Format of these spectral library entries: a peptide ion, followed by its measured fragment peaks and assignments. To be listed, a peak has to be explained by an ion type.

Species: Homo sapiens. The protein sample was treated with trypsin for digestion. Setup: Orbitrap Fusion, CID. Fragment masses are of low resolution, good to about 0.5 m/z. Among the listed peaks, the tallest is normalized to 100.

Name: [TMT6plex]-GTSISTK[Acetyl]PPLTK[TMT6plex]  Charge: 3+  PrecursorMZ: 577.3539
376.28:4.25 y1
392.91:100.00 y5 2+
464.82:34.03 b7-H2O 2+
473.78:5.91 b7 2+
477.33:10.99 y2
478.34:1.91 y2 M+1
522.42:3.46 b8 2+
627.41:8.91 b10 2+
675.38:2.11 b5
677.90:6.17 b11 2+
687.43:3.96 y4
766.49:2.42 y5-H2O
784.69:25.44 y5
Match probability: 99%

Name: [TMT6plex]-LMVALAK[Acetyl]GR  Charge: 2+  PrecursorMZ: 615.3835
343.24:39.99 b1
473.11:19.64 y4
474.26:46.44 b2
573.37:39.75 b3
586.33:23.81 y5
606.47:58.42 precursor-H2O 2+
644.30:37.07 b4
657.38:42.96 y6
756.35:49.39 y7
828.54:25.68 b6
887.54:100.00 y8
998.71:11.40 b7
1055.74:12.07 b8
Match probability: 99%

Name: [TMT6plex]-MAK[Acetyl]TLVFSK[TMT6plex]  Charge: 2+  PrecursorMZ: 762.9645
376.27:41.15 y1
463.21:40.13 y2
610.33:73.61 y3
675.37:16.02 a4
703.33:100.00 b4
709.34:98.57 y4
753.94:59.08 precursor-H2O 2+
816.47:88.39 b5
822.36:97.70 y5
915.60:78.77 b6
Match probability: 98%

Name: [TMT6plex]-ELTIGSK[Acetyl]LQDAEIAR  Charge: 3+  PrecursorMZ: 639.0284
246.16:15.66 y2
359.16:32.74 y3 or b1
392.79:8.48 y7-H2O 2+
401.84:10.13 y7 2+
458.39:21.94 y8 2+
472.33:11.43 b2
491.84:100.00 b7-H2O 2+
500.86:29.93 b7 2+
543.13:12.44 y9 2+
548.49:20.69 b8-H2O 2+
557.40:98.29 b8 2+
559.38:32.06 y5
573.35:10.85 b3
586.96:12.79 y10 2+
612.28:13.53 b9-H2O 2+
615.38:21.61 y11 2+
621.33:32.47 b9 2+
656.31:6.04 y6-H2O
669.87:10.87 b10-H2O 2+
674.30:47.88 y6
675.42:11.01 y6 M+1
678.75:16.46 b10 2+
686.34:36.40 b4
714.49:44.21 b11 2+
743.42:21.41 b5
770.05:18.18 b12-H2O 2+ or y14-H2O 2+
779.01:45.83 y14 2+ or b12 2+
802.31:61.08 y7
803.31:19.95 y7 M+1
835.56:67.19 b13 2+
862.07:6.11 b14-H2O 2+
871.17:58.89 b14 2+
915.43:28.64 y8
916.51:6.38 y8 M+1
1000.64:29.03 b7
1001.68:8.54 b7 M+1
1113.72:12.78 b8
Match probability: 99%

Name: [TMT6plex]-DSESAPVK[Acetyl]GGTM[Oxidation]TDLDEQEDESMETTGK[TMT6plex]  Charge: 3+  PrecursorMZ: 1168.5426
433.39:32.42 y2
534.33:20.23 y3
635.35:45.43 y4
636.39:12.03 y4 M+1
648.31:12.87 b4
719.34:86.68 b5
720.30:16.64 b5 M+1
764.43:37.60 y5
895.53:26.24 y6
896.60:13.25 y6 M+1
915.50:53.08 b7
916.35:22.45 b7 M+1
982.58:41.34 y7
1011.24:25.84 b17 2+
1085.64:100.00 b8
1086.74:22.64 b8 M+1
1199.67:16.13 b10
1226.62:22.24 y9
1300.80:21.72 b11
1355.67:26.92 y10
1361.85:70.56 b23-H2O 2+
1483.86:16.59 y11
1612.88:24.92 y12
1727.84:17.02 y13
Match probability: 90%